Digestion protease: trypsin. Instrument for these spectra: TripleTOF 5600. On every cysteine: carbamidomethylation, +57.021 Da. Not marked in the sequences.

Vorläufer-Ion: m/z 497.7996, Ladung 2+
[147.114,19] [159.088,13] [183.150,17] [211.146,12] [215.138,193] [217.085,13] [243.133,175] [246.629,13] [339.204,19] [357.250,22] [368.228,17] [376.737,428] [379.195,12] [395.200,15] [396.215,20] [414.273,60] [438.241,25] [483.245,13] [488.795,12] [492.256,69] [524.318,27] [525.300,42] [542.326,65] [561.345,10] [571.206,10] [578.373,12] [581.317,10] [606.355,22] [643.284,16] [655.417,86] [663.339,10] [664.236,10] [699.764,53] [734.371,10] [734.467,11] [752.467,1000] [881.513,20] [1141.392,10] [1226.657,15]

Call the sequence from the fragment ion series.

A precursor at m/z 497.7996 with charge 2+ means a neutral mass of 993.585 Da.

The y ions, taken from the C-terminus, build up from water plus a proton (19.018):
y1 147.114: +128.096 = K
y3 357.250: +210.136 = possibly L/I + P
y4 414.273: +57.023 = G
y5 542.326: +128.053 = Q
y6 655.417: +113.091 = L/I
y7 752.467: +97.050 = P
y8 881.513: +129.046 = E
Last y ion to MH+: 113.08 = L/I

The steps fix LEPLQG{210.136}K, where a mass stands for residues that they leave open. Mass does not tell L from I, so L stands for either.

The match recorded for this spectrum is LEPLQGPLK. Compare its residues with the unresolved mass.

PL weighs 210.137, for the gap of 210.136.
Peptide mass: 993.586 Da (calculated).

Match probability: 0.99
Annotated peaks: y1 = 147.114 | int. PL-CO = 183.150 | int. PL = 211.146 | a2 = 215.138 | b2 = 243.133 | int. PLQ = 339.204 | y3 = 357.250 | y7-NH3²⁺ = 368.228 | y7²⁺ = 376.737 | y4 = 414.273 | precursor-H2O²⁺ = 488.795 | y5-NH3 = 525.300 | y5 = 542.326 | y6 = 655.417 | y7 = 752.467 | y8 = 881.513